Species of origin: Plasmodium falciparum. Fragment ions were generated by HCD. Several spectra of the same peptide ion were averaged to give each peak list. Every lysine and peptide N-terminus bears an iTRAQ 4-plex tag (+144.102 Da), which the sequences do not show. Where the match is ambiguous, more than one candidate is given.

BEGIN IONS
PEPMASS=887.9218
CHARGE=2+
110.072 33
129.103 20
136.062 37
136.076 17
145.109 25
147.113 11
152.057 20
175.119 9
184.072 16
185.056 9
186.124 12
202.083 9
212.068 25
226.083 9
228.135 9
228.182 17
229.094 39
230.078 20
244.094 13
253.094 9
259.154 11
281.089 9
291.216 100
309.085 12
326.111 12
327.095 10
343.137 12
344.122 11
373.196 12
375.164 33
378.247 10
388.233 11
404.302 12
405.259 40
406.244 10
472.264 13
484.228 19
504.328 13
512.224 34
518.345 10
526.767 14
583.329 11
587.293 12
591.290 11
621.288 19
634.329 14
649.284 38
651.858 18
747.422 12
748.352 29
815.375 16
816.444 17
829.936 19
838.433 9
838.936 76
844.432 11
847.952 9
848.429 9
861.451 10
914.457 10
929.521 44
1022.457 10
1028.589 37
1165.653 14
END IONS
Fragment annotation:
110.072 → Imm-H
145.109 → whole tag
226.083 → int(NE-H2O)
244.094 → int(NE)
253.094 → int(DH)
281.089 → int(IS[Phospho])
291.216 → y1
375.164 → b2
388.233 → y2-NH3
405.259 → y2
484.228 → a3
504.328 → y3
512.224 → b3
583.329 → y9-H3PO4++
621.288 → a4
649.284 → b4
651.858 → y10-H3PO4++
748.352 → b5
816.444 → y6-H3PO4
838.936 → p-H3PO4++
929.521 → y7-H3PO4
1028.589 → y8-H3PO4
1165.653 → y9-H3PO4
Candidate peptides:
#1 DDHHVIS[Phospho]NEVNK	99%
Modified residues: phosphorylation on S7
Chemical formula: C66[13C]6H116N21[15N]2O27P
Intensity explained: 53%
Backbone bonds with an ion: 7 of 11